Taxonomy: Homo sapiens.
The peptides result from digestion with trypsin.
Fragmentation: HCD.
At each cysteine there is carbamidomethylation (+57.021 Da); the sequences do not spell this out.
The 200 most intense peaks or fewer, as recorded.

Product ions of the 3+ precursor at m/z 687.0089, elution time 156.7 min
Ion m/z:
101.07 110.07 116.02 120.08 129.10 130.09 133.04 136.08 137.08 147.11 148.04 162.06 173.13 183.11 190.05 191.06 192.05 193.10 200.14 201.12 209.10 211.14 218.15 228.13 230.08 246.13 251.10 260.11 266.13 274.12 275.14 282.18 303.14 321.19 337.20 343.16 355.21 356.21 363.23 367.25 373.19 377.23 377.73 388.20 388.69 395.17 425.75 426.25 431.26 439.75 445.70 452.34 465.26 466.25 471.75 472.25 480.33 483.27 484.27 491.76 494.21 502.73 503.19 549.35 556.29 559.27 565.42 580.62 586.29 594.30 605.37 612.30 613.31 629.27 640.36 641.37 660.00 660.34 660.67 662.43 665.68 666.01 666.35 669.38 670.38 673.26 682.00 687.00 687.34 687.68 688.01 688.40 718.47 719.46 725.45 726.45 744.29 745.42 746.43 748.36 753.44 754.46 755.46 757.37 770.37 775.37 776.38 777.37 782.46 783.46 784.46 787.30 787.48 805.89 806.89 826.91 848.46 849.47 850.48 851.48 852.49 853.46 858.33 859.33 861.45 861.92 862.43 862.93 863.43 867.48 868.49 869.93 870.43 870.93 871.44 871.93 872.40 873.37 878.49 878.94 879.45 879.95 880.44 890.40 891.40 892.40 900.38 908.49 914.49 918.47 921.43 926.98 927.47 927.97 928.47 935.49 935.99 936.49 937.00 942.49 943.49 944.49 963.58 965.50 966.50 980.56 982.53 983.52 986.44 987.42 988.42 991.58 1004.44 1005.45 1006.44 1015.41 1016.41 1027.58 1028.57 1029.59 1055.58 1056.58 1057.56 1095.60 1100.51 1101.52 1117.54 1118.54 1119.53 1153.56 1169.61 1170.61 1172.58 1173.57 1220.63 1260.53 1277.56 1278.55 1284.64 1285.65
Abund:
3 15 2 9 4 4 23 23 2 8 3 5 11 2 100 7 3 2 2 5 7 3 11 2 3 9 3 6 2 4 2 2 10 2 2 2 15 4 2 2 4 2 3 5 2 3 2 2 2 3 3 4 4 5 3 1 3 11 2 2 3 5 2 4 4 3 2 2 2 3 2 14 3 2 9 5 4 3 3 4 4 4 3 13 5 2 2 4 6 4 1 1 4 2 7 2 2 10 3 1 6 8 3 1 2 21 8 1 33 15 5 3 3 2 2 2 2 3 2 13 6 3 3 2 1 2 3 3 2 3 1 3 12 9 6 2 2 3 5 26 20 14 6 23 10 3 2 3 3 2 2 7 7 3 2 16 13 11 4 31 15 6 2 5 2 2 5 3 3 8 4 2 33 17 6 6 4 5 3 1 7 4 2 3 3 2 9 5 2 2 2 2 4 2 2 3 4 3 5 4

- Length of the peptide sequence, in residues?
  Residue count: 16.

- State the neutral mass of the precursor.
  The calculation (m/z − 1.00728) × 3 returns 2058.005 Da.

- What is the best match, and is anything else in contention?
  (ac)-M(ox)LPRLICINDYEQHAK
Estimated probability: 99%

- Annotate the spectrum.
  imm(Q) 101.07, imm(H) 110.07, y1-H2O+ 129.10, y1-NH3+ 130.09, imm(C(cam)) 133.04, imm(Y) 136.08, imm(Y) iso1 137.08, y1+ 147.11, a1+ 162.06, b1+ 190.05, b1+ iso1 191.06, y2-H2O+ 200.14, y2-NH3+ 201.12, int(HA) 209.10, int(LP) 211.14, y2+ 218.15, int(IN) 228.13, int(ND) 230.08, int(IC-CO) 246.13, int(QH) 266.13, int(IC) 274.12, a2+ 275.14, b2+ 303.14, y3-H2O+ 337.20, int(IND) 343.16, y3+ 355.21, y3+ iso1 356.21, int(LPR) 367.25, int(EQH) 395.17, y7++ 445.70, y4-H2O+ 465.26, b7++ 471.75, b7++ iso1 472.25, int(LPRL) 480.33, y4+ 483.27, y4+ iso1 484.27, y8-NH3++ 494.21, y8++ 502.73, int(CIND) 503.19, b4+ 556.29, y9++ 559.27, y5-H2O+ 594.30, b5-CH4SO+ 605.37, int(PRLIC) 640.36, prec-CH4SO+++ 665.68, prec-CH4SO+++ iso1 666.01, prec-CH4SO+++ iso2 666.35, b5+ 669.38, b5+ iso1 670.38, b6-CH4SO+ 718.47, int(PRLICI) 753.44, a6+ 754.46, a6+ iso1 755.46, y6+ 775.37, y6+ iso1 776.38, b6+ 782.46, b6+ iso1 783.46, b6+ iso2 784.46, y14-NH3++ 870.43, y14-NH3++ iso1 870.93, y14-NH3++ iso2 871.44, y14-NH3++ iso3 871.93, y7-NH3+ 873.37, b7-CH4SO+ 878.49, y14++ 878.94, y14++ iso1 879.45, y14++ iso2 879.95, y14++ iso3 880.44, y7+ 890.40, y7+ iso1 891.40, y7+ iso2 892.40, a7+ 914.49, y15-NH3++ 926.98, y15-NH3++ iso1 927.47, y15++ 935.49, y15++ iso1 935.99, y15++ iso2 936.49, b7+ 942.49, b7+ iso1 943.49, y8-H2O+ 986.44, y8-NH3+ 987.42, y8-NH3+ iso1 988.42, b8-CH4SO+ 991.58, y8+ 1004.44, y8+ iso1 1005.45, y8+ iso2 1006.44, a8+ 1027.58, b8+ 1055.58, b8+ iso1 1056.58, y9+ 1117.54, y9+ iso1 1118.54, y9+ iso2 1119.53, y10-NH3+ 1260.53, y10+ 1277.56, b10+ 1284.64, b10+ iso1 1285.65

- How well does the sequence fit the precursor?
  By calculation the m/z is 687.0082, which means an error of +1.1 ppm.

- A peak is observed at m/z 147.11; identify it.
  The peak at m/z 147.11 is y1+: the last residue (K), charge 1+.

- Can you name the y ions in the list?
  y1, y2, y3, y4, y6, y7, y8, y9, y10, y14 and y15.